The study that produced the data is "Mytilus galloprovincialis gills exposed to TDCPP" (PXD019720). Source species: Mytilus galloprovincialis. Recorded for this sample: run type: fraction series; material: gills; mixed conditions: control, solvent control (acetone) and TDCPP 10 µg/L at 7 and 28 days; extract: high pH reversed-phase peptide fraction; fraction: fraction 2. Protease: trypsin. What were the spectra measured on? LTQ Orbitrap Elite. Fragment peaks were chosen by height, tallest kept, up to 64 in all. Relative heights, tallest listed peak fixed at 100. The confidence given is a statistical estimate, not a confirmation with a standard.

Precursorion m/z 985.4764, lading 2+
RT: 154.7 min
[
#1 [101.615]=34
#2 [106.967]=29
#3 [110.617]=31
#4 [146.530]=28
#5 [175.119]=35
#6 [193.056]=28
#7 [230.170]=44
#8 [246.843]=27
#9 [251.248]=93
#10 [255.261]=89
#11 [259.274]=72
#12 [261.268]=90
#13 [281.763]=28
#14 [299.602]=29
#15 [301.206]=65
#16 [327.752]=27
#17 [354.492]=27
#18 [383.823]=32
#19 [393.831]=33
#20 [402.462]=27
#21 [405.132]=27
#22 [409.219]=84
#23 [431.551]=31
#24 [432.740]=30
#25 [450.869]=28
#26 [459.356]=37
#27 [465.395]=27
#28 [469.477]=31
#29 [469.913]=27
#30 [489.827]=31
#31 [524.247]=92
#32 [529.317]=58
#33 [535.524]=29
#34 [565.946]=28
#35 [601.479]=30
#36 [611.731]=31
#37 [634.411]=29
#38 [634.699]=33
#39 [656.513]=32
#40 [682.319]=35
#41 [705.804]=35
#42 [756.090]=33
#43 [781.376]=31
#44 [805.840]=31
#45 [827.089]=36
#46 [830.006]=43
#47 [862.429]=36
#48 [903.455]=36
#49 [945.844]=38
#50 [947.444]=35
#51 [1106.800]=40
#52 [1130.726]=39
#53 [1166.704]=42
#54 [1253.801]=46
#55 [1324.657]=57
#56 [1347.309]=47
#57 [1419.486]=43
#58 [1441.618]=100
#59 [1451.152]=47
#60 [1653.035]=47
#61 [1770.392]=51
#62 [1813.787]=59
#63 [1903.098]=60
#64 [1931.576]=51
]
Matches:
- [TMT6plex]-AIDNEANNFIDDSFR - probable, 90%
Calculated mass: 1968.9380 Da
Precursor error: +0.1 ppm
Cleavages seen: 5 of 14
Measured neutral mass: 1968.938 Da
Peaks accounted for:
[
#1 [101.615]=34 = ?
#2 [106.967]=29 = ?
#3 [110.617]=31 = ?
#4 [146.530]=28 = ?
#5 [175.119]=35 = y1
#6 [193.056]=28 = ?
#7 [230.170]=44 = tag ion
#8 [246.843]=27 = ?
#9 [251.248]=93 = ?
#10 [255.261]=89 = ?
#11 [259.274]=72 = ?
#12 [261.268]=90 = ?
#13 [281.763]=28 = ?
#14 [299.602]=29 = ?
#15 [301.206]=65 = b1
#16 [327.752]=27 = ?
#17 [354.492]=27 = ?
#18 [383.823]=32 = ?
#19 [393.831]=33 = ?
#20 [402.462]=27 = ?
#21 [405.132]=27 = ?
#22 [409.219]=84 = y3
#23 [431.551]=31 = ?
#24 [432.740]=30 = ?
#25 [450.869]=28 = ?
#26 [459.356]=37 = ?
#27 [465.395]=27 = ?
#28 [469.477]=31 = ?
#29 [469.913]=27 = ?
#30 [489.827]=31 = ?
#31 [524.247]=92 = y4
#32 [529.317]=58 = b3
#33 [535.524]=29 = ?
#34 [565.946]=28 = ?
#35 [601.479]=30 = ?
#36 [611.731]=31 = ?
#37 [634.411]=29 = ?
#38 [634.699]=33 = ?
#39 [656.513]=32 = ?
#40 [682.319]=35 = ?
#41 [705.804]=35 = ?
#42 [756.090]=33 = ?
#43 [781.376]=31 = ?
#44 [805.840]=31 = ?
#45 [827.089]=36 = ?
#46 [830.006]=43 = ?
#47 [862.429]=36 = ?
#48 [903.455]=36 = ?
#49 [945.844]=38 = ?
#50 [947.444]=35 = ?
#51 [1106.800]=40 = ?
#52 [1130.726]=39 = ?
#53 [1166.704]=42 = ?
#54 [1253.801]=46 = ?
#55 [1324.657]=57 = ?
#56 [1347.309]=47 = ?
#57 [1419.486]=43 = ?
#58 [1441.618]=100 = y12
#59 [1451.152]=47 = ?
#60 [1653.035]=47 = ?
#61 [1770.392]=51 = ?
#62 [1813.787]=59 = ?
#63 [1903.098]=60 = ?
#64 [1931.576]=51 = ?
]